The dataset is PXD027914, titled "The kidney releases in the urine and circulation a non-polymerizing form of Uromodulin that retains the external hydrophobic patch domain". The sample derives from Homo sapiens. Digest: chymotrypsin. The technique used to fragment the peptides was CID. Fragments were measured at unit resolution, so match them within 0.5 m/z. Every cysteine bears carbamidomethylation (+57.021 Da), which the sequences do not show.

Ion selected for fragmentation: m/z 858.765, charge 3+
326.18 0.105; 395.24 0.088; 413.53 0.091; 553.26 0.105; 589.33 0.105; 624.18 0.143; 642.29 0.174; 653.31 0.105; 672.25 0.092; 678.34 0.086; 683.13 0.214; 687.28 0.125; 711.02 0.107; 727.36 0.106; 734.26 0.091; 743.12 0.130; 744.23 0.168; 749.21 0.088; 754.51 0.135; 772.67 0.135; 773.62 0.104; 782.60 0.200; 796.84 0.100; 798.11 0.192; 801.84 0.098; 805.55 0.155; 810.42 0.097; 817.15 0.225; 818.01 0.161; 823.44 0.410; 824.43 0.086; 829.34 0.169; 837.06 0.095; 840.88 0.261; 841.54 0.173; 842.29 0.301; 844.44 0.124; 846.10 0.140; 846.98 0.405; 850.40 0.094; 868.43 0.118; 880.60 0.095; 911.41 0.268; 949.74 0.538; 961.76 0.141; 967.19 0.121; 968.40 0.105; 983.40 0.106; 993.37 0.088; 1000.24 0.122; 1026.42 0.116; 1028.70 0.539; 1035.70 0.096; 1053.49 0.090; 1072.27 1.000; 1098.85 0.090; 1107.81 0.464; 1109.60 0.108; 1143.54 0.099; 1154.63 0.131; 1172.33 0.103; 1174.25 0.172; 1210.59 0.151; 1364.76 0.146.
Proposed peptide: TCTAAHPELKTPLTAN[Deamidated]ITKSGNTF
Estimated probability: 85%
Lower-ranked matches: nothing close
Modified residues: deamidation on N16
Chemical formula: C111H180N30O38S
Theoretical neutral mass: 2573.2796 Da
Explained intensity: 22%
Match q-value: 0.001
Residues the ladder does not order: T1-A5, P7-E8, L9-K10, P12-L13, N16-I17, K19-F24
Ion assignments:
ion	m/z
b17^2+	911.41
y13^2+	683.13
b6	642.29
b11	1210.59
y13	1364.76
b6-18	624.18
b18^2+	961.76
y7	754.51
y11	1154.63
y18^2+	967.19
b8	868.43
b10	1109.60
b13^2+	711.02
y6	653.31
b15^2+	796.84
y19^2+	1035.70
b8-18 or y8-17	850.40
y10	1053.49